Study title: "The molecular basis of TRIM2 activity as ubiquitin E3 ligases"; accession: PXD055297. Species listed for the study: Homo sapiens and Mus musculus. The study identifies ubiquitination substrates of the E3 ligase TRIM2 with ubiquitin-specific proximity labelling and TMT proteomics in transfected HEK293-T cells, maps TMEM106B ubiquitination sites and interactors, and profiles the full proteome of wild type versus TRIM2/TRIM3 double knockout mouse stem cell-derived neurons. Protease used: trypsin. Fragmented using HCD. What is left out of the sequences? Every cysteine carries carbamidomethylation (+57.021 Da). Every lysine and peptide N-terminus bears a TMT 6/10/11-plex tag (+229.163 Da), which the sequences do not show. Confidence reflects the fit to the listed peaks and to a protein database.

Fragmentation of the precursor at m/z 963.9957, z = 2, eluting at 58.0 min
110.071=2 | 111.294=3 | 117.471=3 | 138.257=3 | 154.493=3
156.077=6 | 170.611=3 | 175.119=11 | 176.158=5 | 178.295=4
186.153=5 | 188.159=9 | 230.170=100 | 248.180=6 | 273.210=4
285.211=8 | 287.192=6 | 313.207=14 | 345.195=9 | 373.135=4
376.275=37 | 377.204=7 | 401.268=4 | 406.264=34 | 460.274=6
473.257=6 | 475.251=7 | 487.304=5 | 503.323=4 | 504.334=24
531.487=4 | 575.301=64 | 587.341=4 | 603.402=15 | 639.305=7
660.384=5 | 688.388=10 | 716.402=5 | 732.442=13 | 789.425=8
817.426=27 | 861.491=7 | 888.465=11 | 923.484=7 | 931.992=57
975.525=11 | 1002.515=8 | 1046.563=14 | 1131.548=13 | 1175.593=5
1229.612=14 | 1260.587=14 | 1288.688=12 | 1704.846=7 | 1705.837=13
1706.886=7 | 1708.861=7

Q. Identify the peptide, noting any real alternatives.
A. M[+15.9949]FDLEANEEVQK
Match probability: 0.99

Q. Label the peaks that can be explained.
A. whole tag at 230.170, int(NEE) at 373.135, y1 at 376.275, b1 at 377.204, b2-64 at 460.274, y2-17 at 487.304, y2 at 504.334, b3-64 at 575.301, y3 at 603.402, b3 at 639.305, b4-64 at 688.388, y4 at 732.442, b5-64 at 817.426, y5 at 861.491, b6-64 at 888.465, precursor-64^2 at 931.992, y6 at 975.525, y7 at 1046.563, b8-64 at 1131.548, y8 at 1175.593, b9-64 at 1260.587, y9 at 1288.688

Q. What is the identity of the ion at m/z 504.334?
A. The peak at m/z 504.334 belongs to y2, i.e. the last 2 residues (QK), charge 1+.

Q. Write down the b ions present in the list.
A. b1 and b3.

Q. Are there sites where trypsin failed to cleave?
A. Missed cleavages: none.

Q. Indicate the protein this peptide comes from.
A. A-type potassium channel modulatory protein DPP6 (Dpp6, Q9Z218, Mus musculus), residues 512 to 523.